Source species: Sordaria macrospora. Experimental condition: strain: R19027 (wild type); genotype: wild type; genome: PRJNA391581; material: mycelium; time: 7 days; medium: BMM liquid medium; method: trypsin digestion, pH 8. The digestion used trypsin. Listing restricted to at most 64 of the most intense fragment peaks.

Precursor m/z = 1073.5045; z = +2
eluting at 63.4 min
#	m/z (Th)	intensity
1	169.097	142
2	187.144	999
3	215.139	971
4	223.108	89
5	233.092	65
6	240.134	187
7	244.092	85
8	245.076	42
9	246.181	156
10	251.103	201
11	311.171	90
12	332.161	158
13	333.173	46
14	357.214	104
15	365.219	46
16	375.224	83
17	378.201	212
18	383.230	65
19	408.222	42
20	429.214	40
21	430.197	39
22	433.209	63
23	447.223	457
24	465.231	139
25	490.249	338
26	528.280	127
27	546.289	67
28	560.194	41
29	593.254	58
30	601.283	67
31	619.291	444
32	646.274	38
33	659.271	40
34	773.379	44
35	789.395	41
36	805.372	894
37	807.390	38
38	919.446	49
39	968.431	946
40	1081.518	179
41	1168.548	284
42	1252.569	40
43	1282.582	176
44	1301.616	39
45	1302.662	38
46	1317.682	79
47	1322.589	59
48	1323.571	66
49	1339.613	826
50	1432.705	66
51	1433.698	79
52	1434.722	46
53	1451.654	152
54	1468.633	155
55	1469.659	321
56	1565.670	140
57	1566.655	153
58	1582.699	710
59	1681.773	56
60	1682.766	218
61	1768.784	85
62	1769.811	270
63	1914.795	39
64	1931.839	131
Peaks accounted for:
ion	m/z
a2	187.14
b2	215.14
y7	968.43
y6	805.37
y11	1339.61
y13	1582.70
b4-H2O	447.22
y5	619.29
y4	490.25
y9	1168.55
b3	378.20
int YS	251.10
y8	1081.52
y10	1282.58
y2	246.18
y13-NH3	1565.67
b4	465.23
y16	1931.84
y3-H2O	357.21
int YS-CO	223.11
y15	1768.78
int NE	244.09
y3	375.22
y5-H2O	601.28
b5-H2O	546.29
int YS-H2O	233.09
y11-NH3	1322.59
y14	1681.77
int ED	245.08
int WEDE	560.19
b7	807.39
Suggested sequence: TIYSVNEGNSLYWEDEVK
Reliability: 0.99
Modifications: none
Formula: C96H140N22O34
Mass error: +2.0 ppm
Backbone bonds with an ion: 14 of 17
Protein's organism: Sordaria macrospora